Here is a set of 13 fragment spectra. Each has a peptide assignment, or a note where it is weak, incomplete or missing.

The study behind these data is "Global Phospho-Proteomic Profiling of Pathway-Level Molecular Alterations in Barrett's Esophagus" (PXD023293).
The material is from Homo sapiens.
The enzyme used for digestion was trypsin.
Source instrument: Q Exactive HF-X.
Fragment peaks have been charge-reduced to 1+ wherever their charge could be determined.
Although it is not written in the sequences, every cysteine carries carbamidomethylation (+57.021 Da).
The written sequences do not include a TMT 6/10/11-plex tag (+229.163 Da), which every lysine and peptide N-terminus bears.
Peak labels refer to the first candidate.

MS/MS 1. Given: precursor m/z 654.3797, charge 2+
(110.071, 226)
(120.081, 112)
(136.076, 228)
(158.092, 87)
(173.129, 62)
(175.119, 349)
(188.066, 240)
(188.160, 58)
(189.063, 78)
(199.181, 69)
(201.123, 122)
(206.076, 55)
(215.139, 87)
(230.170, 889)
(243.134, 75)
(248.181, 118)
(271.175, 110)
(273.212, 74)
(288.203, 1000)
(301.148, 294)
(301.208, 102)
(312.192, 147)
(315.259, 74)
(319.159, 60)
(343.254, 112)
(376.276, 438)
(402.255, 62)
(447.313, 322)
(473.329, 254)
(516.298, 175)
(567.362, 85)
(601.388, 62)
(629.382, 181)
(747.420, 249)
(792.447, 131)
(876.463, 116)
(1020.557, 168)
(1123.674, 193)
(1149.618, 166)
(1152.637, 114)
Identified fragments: 175.12: y1 | 288.20: y2 | 301.21: b1 | 402.26: b2 | 516.30: b3 | 629.38: b4 | 792.45: b5 | 1020.56: b7 | 158.09: y1-NH3 | 271.18: y2-NH3 | 273.21: a1 | 601.39: a4 | 136.08: Y immonium | 230.17: intact tag
Likeliest peptide: ATNLYLDLR
Confidence: 99%
Other candidates: none found
Protein: EGF domain-specific O-linked N-acetylglucosamine transferase (EOGT, Q5NDL2)
Measured neutral mass: 1306.745 Da

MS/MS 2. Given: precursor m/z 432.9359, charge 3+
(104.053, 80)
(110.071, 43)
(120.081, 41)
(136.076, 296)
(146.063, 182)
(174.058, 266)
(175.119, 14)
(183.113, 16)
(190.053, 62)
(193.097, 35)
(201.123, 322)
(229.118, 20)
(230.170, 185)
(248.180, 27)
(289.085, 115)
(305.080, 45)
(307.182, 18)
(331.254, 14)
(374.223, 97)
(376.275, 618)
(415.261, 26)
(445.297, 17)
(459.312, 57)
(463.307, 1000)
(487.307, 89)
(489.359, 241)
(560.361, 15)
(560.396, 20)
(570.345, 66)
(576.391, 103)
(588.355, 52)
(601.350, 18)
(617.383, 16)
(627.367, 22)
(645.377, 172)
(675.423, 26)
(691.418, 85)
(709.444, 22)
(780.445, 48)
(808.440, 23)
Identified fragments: 376.28: y1 | 489.36: y2 | 709.44: y4 | 374.22: b2 | 487.31: b3 | 588.36: b4 | 645.38: b5 | 808.44: b6 | 570.35: b4-H2O | 627.37: b5-H2O | 459.31: a3 | 560.36: a4 | 617.38: a5 | 780.45: a6 | 136.08: Y immonium | 230.17: intact tag
Likeliest peptide: SGLTGYIK
Confidence: 99%
Other candidates: none found
Protein: Signal recognition particle subunit SRP68 (SRP68, Q9UHB9)
Measured neutral mass: 1295.786 Da

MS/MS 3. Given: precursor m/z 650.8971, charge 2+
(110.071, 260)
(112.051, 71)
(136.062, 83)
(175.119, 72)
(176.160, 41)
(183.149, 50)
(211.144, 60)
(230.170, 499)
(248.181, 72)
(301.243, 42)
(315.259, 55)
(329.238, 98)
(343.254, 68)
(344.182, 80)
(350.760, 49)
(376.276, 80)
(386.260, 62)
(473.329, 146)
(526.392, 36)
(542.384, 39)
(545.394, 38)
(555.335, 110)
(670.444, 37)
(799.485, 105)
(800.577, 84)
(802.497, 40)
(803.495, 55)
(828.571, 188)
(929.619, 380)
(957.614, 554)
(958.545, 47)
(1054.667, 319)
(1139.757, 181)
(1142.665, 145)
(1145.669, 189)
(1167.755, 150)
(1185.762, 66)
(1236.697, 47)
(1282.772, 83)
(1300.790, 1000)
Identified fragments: 344.18: y3 | 958.55: y6 | 343.25: b1 | 828.57: b3 | 957.61: b4 | 1054.67: b5 | 1167.76: b6 | 315.26: a1 | 800.58: a3 | 929.62: a4 | 1139.76: a6 | 1300.79: p | 230.17: intact tag
Likeliest peptide: IKQEPLD
Confidence: 45%
Other candidates: LKQEPLD (45%)
I/L variants: identical fragment masses.
Measured neutral mass: 1299.780 Da

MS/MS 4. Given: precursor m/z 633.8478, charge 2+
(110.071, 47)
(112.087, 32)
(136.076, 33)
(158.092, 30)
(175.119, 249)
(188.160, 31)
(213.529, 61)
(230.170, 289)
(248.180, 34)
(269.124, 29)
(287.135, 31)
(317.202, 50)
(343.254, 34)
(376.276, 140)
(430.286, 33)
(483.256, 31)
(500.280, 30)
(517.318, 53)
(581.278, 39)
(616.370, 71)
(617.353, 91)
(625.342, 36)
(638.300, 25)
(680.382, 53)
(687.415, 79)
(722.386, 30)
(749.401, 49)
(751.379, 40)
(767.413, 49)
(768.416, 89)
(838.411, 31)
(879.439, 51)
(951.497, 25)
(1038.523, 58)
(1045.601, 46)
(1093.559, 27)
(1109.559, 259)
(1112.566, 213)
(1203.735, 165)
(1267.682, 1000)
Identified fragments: 175.12: y1 | 500.28: y4 | 317.20: b1 | 430.29: b2 | 517.32: b3 | 680.38: b4 | 767.41: b5 | 158.09: y1-NH3 | 287.14: y2-NH3 | 483.26: y4-NH3 | 749.40: b5-H2O | 112.09: R-NH3 immonium | 136.08: Y immonium | 230.17: intact tag
Likeliest peptide: SLSYSPVER
Confidence: 99%
Other candidates: none found
Protein: Serine/arginine repetitive matrix protein 2 (SRRM2, Q9UQ35)
Measured neutral mass: 1265.681 Da

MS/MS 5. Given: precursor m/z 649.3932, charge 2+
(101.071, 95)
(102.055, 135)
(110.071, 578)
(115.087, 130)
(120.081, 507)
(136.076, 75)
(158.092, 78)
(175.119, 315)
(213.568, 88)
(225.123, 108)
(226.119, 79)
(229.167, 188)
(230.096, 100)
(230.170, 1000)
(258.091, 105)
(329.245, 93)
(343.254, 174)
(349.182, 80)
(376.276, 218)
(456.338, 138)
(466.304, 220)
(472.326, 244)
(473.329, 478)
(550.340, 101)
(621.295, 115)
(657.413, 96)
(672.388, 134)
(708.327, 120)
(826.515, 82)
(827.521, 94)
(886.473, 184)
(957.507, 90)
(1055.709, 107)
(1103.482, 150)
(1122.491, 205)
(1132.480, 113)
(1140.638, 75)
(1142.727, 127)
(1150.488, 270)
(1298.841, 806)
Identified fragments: 175.12: y1 | 826.52: y7 | 672.39: b4 | 158.09: y1-NH3 | 101.07: Q immonium | 230.17: intact tag
Likeliest peptide: NQLSPQLLR
Confidence: 90%
Other candidates: none found
Protein: GTPase Era, mitochondrial (ERAL1, O75616)
Measured neutral mass: 1296.772 Da

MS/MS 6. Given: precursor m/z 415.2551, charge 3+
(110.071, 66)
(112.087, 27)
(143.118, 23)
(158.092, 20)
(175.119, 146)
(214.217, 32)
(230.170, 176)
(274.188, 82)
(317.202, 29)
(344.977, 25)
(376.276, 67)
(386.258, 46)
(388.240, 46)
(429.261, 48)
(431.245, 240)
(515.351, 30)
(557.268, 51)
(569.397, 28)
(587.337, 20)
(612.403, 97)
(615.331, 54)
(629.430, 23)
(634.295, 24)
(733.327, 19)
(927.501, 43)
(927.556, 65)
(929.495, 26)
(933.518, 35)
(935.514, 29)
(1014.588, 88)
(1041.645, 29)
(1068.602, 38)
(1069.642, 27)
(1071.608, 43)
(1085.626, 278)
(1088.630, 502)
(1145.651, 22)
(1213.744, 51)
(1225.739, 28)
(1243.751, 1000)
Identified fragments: 175.12: y1 | 629.43: y3 | 927.56: y7 | 317.20: b1 | 431.25: b3 | 615.33: b5 | 1069.64: b7 | 158.09: y1-NH3 | 515.35: y2-NH3 | 612.40: y3-NH3 | 587.34: a5 | 1041.65: a7 | 1243.75: p | 112.09: R-NH3 immonium | 230.17: intact tag
Likeliest peptide: SGGPSPKR
Confidence: 60%
Other candidates: none found
Measured neutral mass: 1242.743 Da

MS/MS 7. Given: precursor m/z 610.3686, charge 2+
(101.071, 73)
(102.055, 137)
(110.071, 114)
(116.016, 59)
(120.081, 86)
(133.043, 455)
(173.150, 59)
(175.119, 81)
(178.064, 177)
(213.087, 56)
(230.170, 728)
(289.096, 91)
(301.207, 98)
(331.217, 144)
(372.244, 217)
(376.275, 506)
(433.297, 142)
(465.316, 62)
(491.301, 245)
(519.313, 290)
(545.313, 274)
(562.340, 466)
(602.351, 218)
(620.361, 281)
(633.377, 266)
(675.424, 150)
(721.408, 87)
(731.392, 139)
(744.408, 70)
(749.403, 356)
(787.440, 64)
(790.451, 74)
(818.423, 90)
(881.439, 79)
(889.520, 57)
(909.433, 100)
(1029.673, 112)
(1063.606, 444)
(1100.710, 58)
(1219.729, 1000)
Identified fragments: 376.28: y1 | 433.30: y2 | 562.34: y3 | 675.42: y4 | 790.45: y5 | 889.52: y6 | 331.22: b1 | 545.31: b3 | 787.44: b5 | 1219.73: p | 102.06: E immonium | 230.17: intact tag
Likeliest peptide: TVDIEGK
Confidence: 70%
Other candidates: TVDLEGK (20%)
I/L variants: identical fragment masses.
Measured neutral mass: 1218.723 Da

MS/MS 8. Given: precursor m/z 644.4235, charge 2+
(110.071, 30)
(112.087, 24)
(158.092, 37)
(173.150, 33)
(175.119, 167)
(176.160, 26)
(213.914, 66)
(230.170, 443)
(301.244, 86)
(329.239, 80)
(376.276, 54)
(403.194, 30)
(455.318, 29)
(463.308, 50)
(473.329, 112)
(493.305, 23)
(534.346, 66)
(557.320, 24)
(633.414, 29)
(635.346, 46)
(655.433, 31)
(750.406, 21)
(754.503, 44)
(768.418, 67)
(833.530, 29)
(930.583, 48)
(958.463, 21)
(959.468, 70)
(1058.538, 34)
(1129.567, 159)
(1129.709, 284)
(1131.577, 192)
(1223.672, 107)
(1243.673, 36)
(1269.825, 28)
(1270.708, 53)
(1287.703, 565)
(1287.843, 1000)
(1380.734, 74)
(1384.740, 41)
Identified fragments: nothing assigned
Likeliest peptide: unassigned
Measured neutral mass: 1286.832 Da

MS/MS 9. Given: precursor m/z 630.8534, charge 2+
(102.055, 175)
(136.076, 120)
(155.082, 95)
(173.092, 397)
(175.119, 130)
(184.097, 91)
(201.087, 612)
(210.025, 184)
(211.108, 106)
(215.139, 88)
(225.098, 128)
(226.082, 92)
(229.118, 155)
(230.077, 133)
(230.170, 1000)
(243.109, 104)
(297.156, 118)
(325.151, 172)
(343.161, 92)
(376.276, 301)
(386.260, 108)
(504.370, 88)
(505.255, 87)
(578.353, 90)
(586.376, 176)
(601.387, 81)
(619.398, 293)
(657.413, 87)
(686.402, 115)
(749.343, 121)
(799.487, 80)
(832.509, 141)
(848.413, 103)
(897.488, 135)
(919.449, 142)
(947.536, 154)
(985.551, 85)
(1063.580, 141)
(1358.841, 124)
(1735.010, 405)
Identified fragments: nothing assigned
Likeliest peptide: no peptide assigned
Measured neutral mass: 1259.692 Da

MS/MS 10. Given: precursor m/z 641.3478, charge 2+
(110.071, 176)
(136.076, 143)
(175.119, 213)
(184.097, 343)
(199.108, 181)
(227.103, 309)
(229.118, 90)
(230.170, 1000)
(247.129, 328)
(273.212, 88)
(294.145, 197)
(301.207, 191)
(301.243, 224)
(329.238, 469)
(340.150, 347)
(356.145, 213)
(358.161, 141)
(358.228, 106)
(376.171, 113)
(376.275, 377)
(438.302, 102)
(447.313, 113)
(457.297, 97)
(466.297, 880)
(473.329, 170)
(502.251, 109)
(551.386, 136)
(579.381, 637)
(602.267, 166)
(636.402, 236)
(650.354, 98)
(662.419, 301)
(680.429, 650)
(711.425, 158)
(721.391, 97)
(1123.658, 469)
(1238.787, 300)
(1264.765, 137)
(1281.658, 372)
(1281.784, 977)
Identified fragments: nothing assigned
Likeliest peptide: unknown
Measured neutral mass: 1280.681 Da

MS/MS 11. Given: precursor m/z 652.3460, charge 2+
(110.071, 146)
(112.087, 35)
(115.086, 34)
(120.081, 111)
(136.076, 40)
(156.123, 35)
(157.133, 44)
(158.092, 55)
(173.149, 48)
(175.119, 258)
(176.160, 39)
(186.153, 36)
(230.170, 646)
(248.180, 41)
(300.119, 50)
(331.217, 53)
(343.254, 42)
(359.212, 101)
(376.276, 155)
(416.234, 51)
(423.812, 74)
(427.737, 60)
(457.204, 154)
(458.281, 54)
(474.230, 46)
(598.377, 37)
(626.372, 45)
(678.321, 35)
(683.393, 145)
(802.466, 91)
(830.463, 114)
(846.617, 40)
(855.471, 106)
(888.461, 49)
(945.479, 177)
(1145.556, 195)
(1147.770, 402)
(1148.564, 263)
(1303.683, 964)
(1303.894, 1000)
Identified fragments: nothing assigned
Likeliest peptide: unidentified
Measured neutral mass: 1302.677 Da

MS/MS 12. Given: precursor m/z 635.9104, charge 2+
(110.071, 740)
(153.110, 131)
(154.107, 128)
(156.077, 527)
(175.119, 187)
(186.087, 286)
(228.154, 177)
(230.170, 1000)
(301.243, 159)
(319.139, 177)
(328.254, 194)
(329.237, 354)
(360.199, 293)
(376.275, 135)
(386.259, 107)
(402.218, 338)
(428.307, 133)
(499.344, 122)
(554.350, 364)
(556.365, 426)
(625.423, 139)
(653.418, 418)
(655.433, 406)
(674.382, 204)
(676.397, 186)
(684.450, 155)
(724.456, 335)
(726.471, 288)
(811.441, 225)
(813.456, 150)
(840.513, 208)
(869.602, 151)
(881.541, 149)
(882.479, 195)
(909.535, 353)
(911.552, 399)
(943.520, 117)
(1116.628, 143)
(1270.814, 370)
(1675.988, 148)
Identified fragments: nothing assigned
Likeliest peptide: unidentified
Measured neutral mass: 1269.806 Da

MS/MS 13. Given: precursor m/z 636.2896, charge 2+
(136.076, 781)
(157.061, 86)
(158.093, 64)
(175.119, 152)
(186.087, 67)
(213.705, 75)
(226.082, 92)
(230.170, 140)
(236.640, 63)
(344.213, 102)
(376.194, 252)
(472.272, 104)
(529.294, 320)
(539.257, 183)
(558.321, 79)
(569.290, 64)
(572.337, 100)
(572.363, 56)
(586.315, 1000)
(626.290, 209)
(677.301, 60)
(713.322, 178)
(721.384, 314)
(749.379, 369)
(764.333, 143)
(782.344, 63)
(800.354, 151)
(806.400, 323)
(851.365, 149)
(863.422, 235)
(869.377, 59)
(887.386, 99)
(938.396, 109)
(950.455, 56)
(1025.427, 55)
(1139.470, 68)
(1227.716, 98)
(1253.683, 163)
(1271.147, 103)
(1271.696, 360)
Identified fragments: nothing assigned
Likeliest peptide: none found
Measured neutral mass: 1270.565 Da